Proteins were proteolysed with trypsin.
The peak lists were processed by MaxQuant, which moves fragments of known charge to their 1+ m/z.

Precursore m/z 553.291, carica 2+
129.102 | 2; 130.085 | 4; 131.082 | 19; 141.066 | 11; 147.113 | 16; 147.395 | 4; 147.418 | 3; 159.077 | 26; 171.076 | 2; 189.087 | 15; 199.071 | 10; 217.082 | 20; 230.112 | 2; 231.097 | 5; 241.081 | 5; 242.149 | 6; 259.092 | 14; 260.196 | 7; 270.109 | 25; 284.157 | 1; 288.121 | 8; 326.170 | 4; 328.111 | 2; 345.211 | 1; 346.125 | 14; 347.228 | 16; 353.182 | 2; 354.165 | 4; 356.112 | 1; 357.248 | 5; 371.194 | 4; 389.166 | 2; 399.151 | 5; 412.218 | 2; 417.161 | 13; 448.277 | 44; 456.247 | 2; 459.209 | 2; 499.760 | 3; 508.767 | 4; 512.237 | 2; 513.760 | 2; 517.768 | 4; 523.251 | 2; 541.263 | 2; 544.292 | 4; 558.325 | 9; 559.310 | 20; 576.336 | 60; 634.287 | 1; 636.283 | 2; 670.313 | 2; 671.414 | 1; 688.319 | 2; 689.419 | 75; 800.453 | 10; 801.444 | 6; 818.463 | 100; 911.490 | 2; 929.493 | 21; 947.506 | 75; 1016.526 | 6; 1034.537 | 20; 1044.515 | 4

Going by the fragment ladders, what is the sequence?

The precursor sits at m/z 553.291 with charge 2+, so the neutral mass is 1104.567 Da.

Reading the y ions from the C-terminus, with water plus a proton (19.018) as the start:
y1 147.113: +128.095 = K
y2 260.196: +113.083 = L/I
y3 347.228: +87.032 = S
y4 448.277: +101.049 = T
y5 576.336: +128.059 = Q
y6 689.419: +113.083 = L/I
y7 818.463: +129.044 = E
y8 947.506: +129.043 = E
y9 1034.537: +87.031 = S
Mass difference, last y ion to MH+: 71.04 = A

b series, read from the N-terminus, starting from a proton (1.007):
b2 159.077: +158.070 = a gap, perhaps A + S, or G + T
b3 288.121: +129.044 = E
b4 417.161: +129.040 = E

Matched peptide: ASEEIQTSIK. Calculated mass: 1104.566 Da. Caveat: nothing in these steps tells L from I.

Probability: 99%
Assigned peaks:
129.102 → y1-H2O
130.085 → y1-NH3
131.082 → a2
141.066 → b2-H2O
147.113 → y1
159.077 → b2
171.076 → int(TS-H2O)
189.087 → int(TS)
199.071 → int(SE-H2O)
217.082 → int(SE)
230.112 → int(QT)
231.097 → int(EE-CO)
241.081 → int(EE-H2O)
242.149 → int(IQ)
259.092 → int(EE)
260.196 → y2
270.109 → b3-H2O
288.121 → b3
328.111 → int(SEE-H2O)
345.211 → y6(2+)
346.125 → int(SEE)
347.228 → y3
353.182 → int(EIQ-H2O)
371.194 → int(EIQ)
389.166 → a4
399.151 → b4-H2O
417.161 → b4
448.277 → y4
459.209 → int(SEEI)
508.767 → y9-H2O(2+)
512.237 → b5-H2O
517.768 → y9(2+)
558.325 → y5-H2O
559.310 → y5-NH3
576.336 → y5
671.414 → y6-H2O
689.419 → y6
800.453 → y7-H2O
818.463 → y7
929.493 → y8-H2O
947.506 → y8
1016.526 → y9-H2O
1034.537 → y9